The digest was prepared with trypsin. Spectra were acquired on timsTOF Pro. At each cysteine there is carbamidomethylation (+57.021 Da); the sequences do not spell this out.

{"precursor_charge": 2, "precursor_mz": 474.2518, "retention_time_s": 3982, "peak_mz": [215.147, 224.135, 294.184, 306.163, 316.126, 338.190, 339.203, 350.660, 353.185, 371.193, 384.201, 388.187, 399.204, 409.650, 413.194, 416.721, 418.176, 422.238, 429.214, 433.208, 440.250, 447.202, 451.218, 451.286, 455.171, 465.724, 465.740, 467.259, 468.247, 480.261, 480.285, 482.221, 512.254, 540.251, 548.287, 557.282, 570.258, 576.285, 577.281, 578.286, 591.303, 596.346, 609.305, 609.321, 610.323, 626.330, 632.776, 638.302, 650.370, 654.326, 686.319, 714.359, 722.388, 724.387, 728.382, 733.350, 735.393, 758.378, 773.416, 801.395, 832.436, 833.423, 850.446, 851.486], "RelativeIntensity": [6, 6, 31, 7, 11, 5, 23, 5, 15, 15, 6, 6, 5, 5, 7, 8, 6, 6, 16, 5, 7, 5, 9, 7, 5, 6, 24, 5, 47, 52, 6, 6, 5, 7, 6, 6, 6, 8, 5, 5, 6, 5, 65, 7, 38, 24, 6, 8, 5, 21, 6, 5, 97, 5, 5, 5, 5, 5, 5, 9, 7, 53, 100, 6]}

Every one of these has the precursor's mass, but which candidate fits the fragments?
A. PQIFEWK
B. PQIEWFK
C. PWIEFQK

B; PQIEWFK. Matched b and y ions: 5 for A, 9 for B and 3 for C.

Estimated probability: 0.99
Identified fragments: 294.184 (y2), 480.261 (y3), 609.305 (y4), 722.388 (y5), 850.446 (y6), 339.203 (b3), 468.247 (b4), 654.326 (b5), 801.395 (b6), 353.185 (y5-NH3++), 832.436 (y6-H2O), 833.423 (y6-NH3), 416.721 (y6-H2O++), 451.218 (b4-NH3), 440.250 (a4), 626.330 (a5), 465.740 (precursor-NH3++), 371.193 (internal-QIE), 429.214 (internal-IEW), 576.285 (internal-IEWF)